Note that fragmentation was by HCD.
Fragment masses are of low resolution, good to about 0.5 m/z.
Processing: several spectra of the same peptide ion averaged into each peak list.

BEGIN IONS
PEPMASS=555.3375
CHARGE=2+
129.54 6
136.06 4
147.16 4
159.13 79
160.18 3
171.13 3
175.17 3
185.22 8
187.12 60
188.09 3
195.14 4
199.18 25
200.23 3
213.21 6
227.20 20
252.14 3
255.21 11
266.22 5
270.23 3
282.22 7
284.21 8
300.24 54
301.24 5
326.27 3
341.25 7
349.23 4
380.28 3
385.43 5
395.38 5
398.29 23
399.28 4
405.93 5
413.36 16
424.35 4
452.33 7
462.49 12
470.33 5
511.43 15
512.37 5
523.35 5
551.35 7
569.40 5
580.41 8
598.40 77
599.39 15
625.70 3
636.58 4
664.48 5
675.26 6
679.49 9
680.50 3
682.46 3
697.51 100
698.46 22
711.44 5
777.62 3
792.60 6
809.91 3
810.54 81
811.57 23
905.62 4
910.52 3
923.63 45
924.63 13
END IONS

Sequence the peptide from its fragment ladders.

For the precursor at m/z 555.3375 in charge state 2+, the neutral mass is 1108.660 Da.

y series from the C-terminal end, starting value H2O + H+ (19.018):
y1 147.16: +128.14 = K/Q
y2 284.21: +137.05 = H
y3 341.25: +57.04 = G
y4 398.29: +57.04 = G
y5 511.43: +113.14 = L/I
y6 598.40: +86.97 = S
y7 697.51: +99.11 = V
y8 810.54: +113.03 = L/I
y9 923.63: +113.09 = L/I
Remaining mass between the last y ion and MH+: 186.04 = perhaps W, or A + D, or E + G, or S + V (order unknown)

b ladder from the N-terminus, baseline proton = 1.007:
b 187.12: +186.11 = perhaps W, or A + D, or E + G, or S + V (order unknown)
b 300.24: +113.12 = L/I
b 413.36: +113.12 = L/I

These steps get as far as (186.11 Da)LLVSLGGH(K/Q), leaving the gaps open. Leu and Ile weigh the same, so both are written L.

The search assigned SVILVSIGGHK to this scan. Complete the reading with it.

186.11 = SV (calculated 186.100)
Whole peptide: calculated 1108.660 Da, measured 1108.660.

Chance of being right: 0.99
Fragment annotation:
697.51 y7
810.54 y8
159.13 a2
598.40 y6
187.12 b2
300.24 b3
923.63 y9
398.29 y4
811.57 y8 13C
698.46 y7 13C
413.36 b4
511.43 y5
924.63 y9 13C
462.49 y9++
679.49 y7-H2O
284.21 y2
580.41 y6-H2O
282.22 b3-H2O
341.25 y3
792.60 y8-H2O
266.22 y2-H2O
395.38 b4-H2O
385.43 a4
399.28 y4 13C
905.62 y9-H2O
147.16 y1
349.23 y7++
380.28 y4-H2O